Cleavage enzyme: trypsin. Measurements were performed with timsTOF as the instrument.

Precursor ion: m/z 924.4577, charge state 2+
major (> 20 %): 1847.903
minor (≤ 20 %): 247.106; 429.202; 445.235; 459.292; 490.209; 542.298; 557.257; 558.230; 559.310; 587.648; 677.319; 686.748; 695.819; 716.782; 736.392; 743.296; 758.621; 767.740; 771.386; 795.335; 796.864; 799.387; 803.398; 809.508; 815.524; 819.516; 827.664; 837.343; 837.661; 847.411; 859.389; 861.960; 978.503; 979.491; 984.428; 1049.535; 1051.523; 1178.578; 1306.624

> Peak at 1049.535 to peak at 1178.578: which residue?
Peak-to-peak difference 129.043; matches glutamate (E), residue mass 129.043.

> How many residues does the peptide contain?
16 residues in total.

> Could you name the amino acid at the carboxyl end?
Lysine, i.e. K.

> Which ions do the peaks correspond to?
y4 (459.292) | y6 (736.392) | y8 (978.503) | y9 (1049.535) | y10 (1178.578) | y11 (1306.624) | y14++ (803.398) | b4 (429.202) | b7 (799.387) | y15-NH3++ (859.389) | a7 (771.386) | prec (1847.903)

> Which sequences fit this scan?
- LEGELQEANQNYQALK 0.99

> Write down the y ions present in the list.
y4, y6, y8, y9, y10, y11 and y14.